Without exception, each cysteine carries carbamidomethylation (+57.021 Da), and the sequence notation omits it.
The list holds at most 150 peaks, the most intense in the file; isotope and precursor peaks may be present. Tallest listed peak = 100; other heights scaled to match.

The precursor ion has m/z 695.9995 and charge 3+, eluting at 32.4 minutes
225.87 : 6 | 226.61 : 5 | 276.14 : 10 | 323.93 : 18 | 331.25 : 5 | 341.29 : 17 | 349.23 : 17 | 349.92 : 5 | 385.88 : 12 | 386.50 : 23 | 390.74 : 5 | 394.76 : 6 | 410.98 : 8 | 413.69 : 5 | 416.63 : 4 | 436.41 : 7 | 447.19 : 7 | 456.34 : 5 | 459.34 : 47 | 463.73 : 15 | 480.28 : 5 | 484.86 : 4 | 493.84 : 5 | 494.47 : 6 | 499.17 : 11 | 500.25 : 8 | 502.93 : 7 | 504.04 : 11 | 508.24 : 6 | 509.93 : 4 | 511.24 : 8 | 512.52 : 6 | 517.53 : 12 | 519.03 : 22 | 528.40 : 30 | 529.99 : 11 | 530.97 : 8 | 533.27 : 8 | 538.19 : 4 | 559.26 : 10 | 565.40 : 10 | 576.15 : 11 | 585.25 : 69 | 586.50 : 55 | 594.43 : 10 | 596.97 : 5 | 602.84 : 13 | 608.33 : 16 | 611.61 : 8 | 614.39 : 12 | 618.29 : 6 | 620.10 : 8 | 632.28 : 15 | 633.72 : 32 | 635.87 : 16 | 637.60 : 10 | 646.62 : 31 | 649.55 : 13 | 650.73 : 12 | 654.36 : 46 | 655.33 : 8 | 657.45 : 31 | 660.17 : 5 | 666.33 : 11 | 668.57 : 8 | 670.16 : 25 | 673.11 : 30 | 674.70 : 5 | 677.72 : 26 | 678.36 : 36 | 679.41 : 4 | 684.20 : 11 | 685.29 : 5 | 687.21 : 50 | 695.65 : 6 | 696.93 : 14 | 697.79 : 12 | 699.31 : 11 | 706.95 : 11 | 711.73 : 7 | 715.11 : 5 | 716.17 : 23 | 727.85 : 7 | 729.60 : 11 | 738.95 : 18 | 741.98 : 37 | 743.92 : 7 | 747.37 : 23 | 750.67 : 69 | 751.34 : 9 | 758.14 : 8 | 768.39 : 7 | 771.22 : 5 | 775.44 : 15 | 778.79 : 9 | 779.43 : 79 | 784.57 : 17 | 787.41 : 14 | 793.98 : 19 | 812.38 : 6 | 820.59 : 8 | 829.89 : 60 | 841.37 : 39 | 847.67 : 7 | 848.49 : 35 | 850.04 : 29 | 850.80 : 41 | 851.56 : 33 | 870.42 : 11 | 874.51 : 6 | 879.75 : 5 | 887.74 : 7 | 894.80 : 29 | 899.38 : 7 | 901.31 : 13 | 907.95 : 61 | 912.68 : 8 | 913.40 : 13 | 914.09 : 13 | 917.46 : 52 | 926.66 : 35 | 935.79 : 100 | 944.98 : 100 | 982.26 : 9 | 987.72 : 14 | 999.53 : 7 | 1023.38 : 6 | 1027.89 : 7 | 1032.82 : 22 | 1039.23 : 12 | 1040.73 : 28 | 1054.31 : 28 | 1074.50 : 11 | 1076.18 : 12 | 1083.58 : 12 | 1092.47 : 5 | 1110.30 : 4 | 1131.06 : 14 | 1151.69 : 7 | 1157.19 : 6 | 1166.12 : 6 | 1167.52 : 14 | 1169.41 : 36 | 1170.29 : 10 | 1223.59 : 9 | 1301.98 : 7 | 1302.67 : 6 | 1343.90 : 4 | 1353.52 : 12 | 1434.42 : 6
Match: KDM(ox)QM(ox)IFQDPYASLNPR [99%]
Calculated mass: 2084.9659 Da
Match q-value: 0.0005
Order not shown by the fragments: K1-M3, Q8-D9, S13-L14, P16-R17
Fragment annotation:
459.34  y8++
463.73  b7++
585.25  b9++
586.50  y5
633.72  b10++
654.36  y11++
657.45  y6
666.33  b5
741.98  b12-H2O++
750.67  b12++
779.43  b6
784.57  y13++
820.59  y7
848.49  y14++
850.80  b14++
907.95  b15++
917.46  y8
926.66  b7
1169.41  b9
1170.29  b9 isotope

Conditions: This one is from Trichococcus patagoniensis. Sample conditions: strain: DSM 18806T; material: cells; treatment: growth at 30 °C; extract: French press lysate, in-gel tryptic digest; fraction: gel slice c. Protease: trypsin. Spectra were recorded on LTQ Orbitrap using CID fragmentation. Fragment tolerance: 0.5 m/z.